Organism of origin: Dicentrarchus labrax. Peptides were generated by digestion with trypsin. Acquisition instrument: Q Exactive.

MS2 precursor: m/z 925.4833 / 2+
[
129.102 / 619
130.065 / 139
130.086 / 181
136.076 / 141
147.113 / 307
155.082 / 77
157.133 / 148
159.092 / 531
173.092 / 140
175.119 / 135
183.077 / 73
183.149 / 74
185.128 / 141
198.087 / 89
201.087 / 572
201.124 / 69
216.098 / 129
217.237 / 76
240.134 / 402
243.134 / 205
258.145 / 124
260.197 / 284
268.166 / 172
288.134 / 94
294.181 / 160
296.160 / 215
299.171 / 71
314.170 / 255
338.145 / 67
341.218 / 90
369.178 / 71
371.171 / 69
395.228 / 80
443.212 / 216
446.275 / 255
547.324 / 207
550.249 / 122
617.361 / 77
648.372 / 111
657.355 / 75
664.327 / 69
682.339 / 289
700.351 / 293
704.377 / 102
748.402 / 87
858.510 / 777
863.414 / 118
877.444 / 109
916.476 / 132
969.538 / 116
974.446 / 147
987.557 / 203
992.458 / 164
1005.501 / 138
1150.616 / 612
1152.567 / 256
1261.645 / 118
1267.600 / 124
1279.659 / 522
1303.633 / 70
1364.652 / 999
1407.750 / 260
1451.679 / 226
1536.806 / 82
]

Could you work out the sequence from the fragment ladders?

The neutral mass is 1848.952 Da for the 2+ precursor at m/z 925.4833.

y series, read from the C-terminus, beginning at water plus a proton (19.018):
y1 147.113: +128.095 = K
y2 260.197: +113.084 = L/I
y3 446.275: +186.078 = W
y4 547.324: +101.049 = T
y5 648.372: +101.048 = T
y7 858.510: +210.138 = a gap that could be L/I + P
y8 987.557: +129.047 = E
y9 1150.616: +163.059 = Y
y10 1279.659: +129.043 = E
y11 1407.750: +128.091 = K
y12 1536.806: +129.056 = E
Last y -> MH+ (whole peptide): 313.15 = an open gap

b ladder from the N-terminus, baseline proton = 1.007:
b2 201.087: +200.080 = a gap that could be A + E
b3 314.170: +113.083 = L/I
b4 443.212: +129.042 = E
b6 700.351: +257.139 = a gap that could be E + K, or R + T
b7 863.414: +163.063 = Y
b8 992.458: +129.044 = E
b ion 1303.633: +311.175 = an open gap

That gives [200.080]LEKEYE[210.138]TTWLK; these steps do not settle the rest. L = Leu or Ile.

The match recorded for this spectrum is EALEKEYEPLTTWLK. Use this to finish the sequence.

200.080 Da is EA, whose residues add up to 200.080.
210.138 Da is PL, whose residues add up to 210.137.
Peptide mass: 1848.951 Da (calculated).

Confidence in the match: 99%
Labelled peaks: 129.102: y1-H2O | 130.086: y1-NH3 | 136.076: imm Y | 147.113: y1 | 159.092: imm W | 173.092: a2 | 183.077: b2-H2O | 201.087: b2 | 240.134: int. EK-H2O | 243.134: int. LE | 258.145: int. EK | 260.197: y2 | 288.134: int. TW | 296.160: b3-H2O | 314.170: b3 | 443.212: b4 | 446.275: y3 | 547.324: y4 | 550.249: int. EKEY | 648.372: y5 | 682.339: b6-H2O | 700.351: b6 | 704.377: y11^2 | 858.510: y7 | 863.414: b7 | 916.476: prec-H2O^2 | 969.538: y8-H2O | 974.446: b8-H2O | 987.557: y8 | 992.458: b8 | 1150.616: y9 | 1261.645: y10-H2O | 1279.659: y10 | 1303.633: b11 | 1407.750: y11 | 1536.806: y12
Looks chimeric with: LANTSPDFQEMSLLER [z=2] - 175.119: y1 | 185.128: b2 | 299.171: b3 | 617.361: y5 | 748.402: y6 | 877.444: y7 | 1005.501: y8 | 1152.567: y9 | 1267.600: y10 | 1364.652: y11 | 1451.679: y12